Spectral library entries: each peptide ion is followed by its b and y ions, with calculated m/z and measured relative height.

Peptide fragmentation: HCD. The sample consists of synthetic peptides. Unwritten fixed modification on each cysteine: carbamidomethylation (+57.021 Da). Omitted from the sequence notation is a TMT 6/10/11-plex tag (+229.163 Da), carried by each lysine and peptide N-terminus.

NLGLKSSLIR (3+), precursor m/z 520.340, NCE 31
692.95 = 899 "b9²⁺",
636.41 = 999 "b8²⁺",
627.40 = 90 "b4",
608.40 = 180 "y9²⁺",
579.87 = 350 "b7²⁺",
575.35 = 50 "y5",
551.86 = 160 "y8²⁺",
536.35 = 100 "b6²⁺",
523.35 = 30 "y7²⁺",
492.83 = 170 "b5²⁺",
488.32 = 40 "y4",
466.81 = 40 "y6²⁺",
457.30 = 70 "b2",
401.29 = 10 "y3",
344.21 = 110 "b1",
288.20 = 80 "y2",
175.12 = 789 "y1"

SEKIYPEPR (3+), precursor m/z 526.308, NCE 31
701.90 = 20 "b8²⁺",
653.38 = 999 "b7²⁺",
588.86 = 20 "b6²⁺",
566.34 = 10 "y7²⁺",
540.33 = 170 "b5²⁺",
498.27 = 20 "y4",
458.80 = 50 "b4²⁺",
446.24 = 10 "b2",
402.26 = 20 "b3²⁺",
272.17 = 699 "y2",
175.12 = 50 "y1"

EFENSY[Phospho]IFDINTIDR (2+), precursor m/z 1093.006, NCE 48
1079.43 = 40 "b6",
846.43 = 30 "y7",
836.40 = 230 "b5",
749.37 = 260 "b4",
731.40 = 320 "y6",
635.32 = 300 "b3",
618.32 = 60 "y5",
506.28 = 260 "b2",
504.28 = 70 "y4",
403.23 = 90 "y3",
359.21 = 819 "b1",
290.15 = 120 "y2",
175.12 = 999 "y1"

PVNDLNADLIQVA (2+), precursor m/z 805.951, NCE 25
1422.78 = 40 "b11",
1294.72 = 506 "b10",
1181.64 = 853 "b9",
1068.55 = 999 "b8",
953.53 = 147 "b7",
882.49 = 200 "b6",
768.45 = 240 "b5",
655.36 = 160 "b4",
540.33 = 53 "b3",
426.29 = 67 "b2",
317.18 = 306 "y3",
189.12 = 80 "y2"

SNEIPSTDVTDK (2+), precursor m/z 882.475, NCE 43
1091.58 = 120 "y8",
1073.53 = 40 "b8",
994.53 = 20 "y7",
907.49 = 20 "y6",
857.46 = 10 "b6",
806.45 = 20 "y5",
770.42 = 10 "b5",
691.42 = 110 "y4",
673.37 = 200 "b4",
592.35 = 120 "y3",
560.29 = 999 "b3",
491.30 = 80 "y2",
431.25 = 250 "b2",
376.28 = 480 "y1",
317.20 = 140 "b1"